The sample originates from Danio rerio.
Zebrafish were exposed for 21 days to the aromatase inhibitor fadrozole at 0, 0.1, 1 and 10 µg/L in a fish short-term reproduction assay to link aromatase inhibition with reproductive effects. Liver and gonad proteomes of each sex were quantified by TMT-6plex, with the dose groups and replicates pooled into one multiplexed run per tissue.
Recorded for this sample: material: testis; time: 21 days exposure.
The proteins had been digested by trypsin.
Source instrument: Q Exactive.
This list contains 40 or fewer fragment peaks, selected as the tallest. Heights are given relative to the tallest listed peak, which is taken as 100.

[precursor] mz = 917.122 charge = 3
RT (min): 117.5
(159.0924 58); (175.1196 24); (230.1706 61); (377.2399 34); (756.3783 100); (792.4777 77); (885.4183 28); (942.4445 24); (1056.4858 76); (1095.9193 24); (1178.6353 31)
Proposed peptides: {"[TMT6plex]-FYTDEGNWDLTGNNTPIFFIR": "fairly confident"}
PTMs: a TMT 6/10/11-plex tag on the N-terminus | Elemental formula: C125[13C]4H182N29[15N]O37 | Calculated mass: 2748.3387 Da | Matched intensity: 96% | Order not fixed by the main ion series: Y2-D4, W8-T11, G12-T15, P16-I20
Labelled peaks:
mz,ion
175.1196,y1
792.4777,y6
1178.6353,y10
377.2399,b1
756.3783,b4
885.4183,b5
942.4445,b6
1056.4858,b7
159.0924,imm(W)
230.1706,whole tag